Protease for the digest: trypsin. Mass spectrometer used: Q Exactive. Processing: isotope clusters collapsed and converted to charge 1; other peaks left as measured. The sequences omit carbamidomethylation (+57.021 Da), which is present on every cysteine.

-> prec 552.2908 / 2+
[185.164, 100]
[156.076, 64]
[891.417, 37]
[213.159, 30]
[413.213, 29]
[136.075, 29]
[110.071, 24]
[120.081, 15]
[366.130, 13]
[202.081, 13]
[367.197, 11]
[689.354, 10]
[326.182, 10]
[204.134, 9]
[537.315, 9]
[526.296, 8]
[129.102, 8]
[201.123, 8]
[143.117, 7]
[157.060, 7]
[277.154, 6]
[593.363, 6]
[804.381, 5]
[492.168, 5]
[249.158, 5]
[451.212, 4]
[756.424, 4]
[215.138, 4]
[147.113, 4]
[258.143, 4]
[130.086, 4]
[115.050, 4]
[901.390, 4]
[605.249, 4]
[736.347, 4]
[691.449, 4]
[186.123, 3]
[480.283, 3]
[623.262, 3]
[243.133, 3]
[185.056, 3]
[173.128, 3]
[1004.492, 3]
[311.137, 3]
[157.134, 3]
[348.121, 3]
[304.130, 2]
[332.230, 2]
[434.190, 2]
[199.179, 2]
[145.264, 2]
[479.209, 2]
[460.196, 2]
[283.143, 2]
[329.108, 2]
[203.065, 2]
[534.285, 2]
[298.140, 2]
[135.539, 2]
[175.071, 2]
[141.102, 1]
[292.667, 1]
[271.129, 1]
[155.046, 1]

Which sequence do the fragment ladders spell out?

From precursor m/z 552.2908 and charge 2+, the neutral mass comes to 1102.567 Da.

In the y series, reading runs from the C-terminus and begins at water plus a proton (19.018):
y1 156.076: +137.058 = H
y3 326.182: +170.106 = a gap that fits A + V, or G + L/I (order open)
y4 413.213: +87.031 = S
y5 526.296: +113.083 = L/I
y6 689.354: +163.058 = Y
y7 804.381: +115.027 = D
y8 891.417: +87.036 = S
y9 1004.492: +113.075 = L/I
What is left from the last y ion to MH+: 99.08 = V

So far the sequence reads VLSDYLS[170.106 Da]H, with masses in place of the unread parts. Mass does not tell L from I, so L stands for either.

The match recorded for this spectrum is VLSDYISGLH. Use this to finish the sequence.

GL weighs 170.106, for the gap of 170.106.
Peptide mass: 1102.566 Da (calculated).

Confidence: 0.99
Ions assigned: 110.071 immonium H, 136.075 immonium Y, 156.076 y1, 173.128 int(LS-CO), 175.071 int(SD-CO), 185.056 int(SD-H2O), 185.164 a2, 201.123 int(LS), 203.065 int(SD), 213.159 b2, 249.158 int(YI-CO), 258.143 int(ISG), 277.154 int(YI), 326.182 y3, 366.130 int(SDY), 413.213 y4, 479.209 int(LSDY), 526.296 y5, 689.354 y6, 804.381 y7, 891.417 y8, 1004.492 y9